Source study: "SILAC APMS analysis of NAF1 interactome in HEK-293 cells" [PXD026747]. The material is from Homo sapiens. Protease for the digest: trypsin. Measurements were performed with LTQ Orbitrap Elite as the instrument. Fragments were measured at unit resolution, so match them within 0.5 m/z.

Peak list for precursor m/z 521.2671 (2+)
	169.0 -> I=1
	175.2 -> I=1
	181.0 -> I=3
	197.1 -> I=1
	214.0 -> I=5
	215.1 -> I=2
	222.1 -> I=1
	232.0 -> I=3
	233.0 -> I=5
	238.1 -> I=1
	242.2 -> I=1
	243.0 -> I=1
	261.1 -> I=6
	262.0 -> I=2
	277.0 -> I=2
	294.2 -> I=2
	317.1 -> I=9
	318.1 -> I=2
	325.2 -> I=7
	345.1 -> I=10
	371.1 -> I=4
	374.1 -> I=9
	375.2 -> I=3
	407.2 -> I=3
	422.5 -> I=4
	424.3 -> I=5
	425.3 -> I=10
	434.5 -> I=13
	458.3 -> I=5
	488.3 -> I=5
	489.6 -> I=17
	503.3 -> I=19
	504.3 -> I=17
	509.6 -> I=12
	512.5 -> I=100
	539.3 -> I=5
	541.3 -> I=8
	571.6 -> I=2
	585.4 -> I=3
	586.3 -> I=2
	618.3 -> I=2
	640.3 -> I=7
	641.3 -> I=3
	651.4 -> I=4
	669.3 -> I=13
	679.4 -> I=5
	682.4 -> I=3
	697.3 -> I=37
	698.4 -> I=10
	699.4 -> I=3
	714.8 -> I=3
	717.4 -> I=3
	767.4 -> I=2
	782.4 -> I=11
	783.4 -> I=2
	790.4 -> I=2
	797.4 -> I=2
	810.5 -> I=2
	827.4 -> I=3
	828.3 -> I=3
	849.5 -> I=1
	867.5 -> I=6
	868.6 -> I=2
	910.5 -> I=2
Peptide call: SSGLGTDVGSR[Label:13C(6)]
Conf.: very high, 99%
PTMs: a heavy SILAC label on R11
Theoretical neutral mass: 1040.5194 Da
Backbone bonds with an ion: 8 of 10
Precursor neutral mass: 1040.520 Da
Order taken from the database: G9-S10
Peak annotations:
512.5: p-18^2+
697.3: y7
503.3: b6
434.5: y9^2+
425.3: y9-18^2+
345.1: b4
698.4: y7 iso1
317.1: a4
374.1: a5
640.3: y6
325.2: y3
867.5: y9
214.0: b3-18
424.3: y4
539.3: y5
679.4: y7-18
232.0: b3
407.2: y4-17
181.0: y1
717.4: b8
641.3: y6 iso1
618.3: b7
810.5: y8
868.6: y9 iso1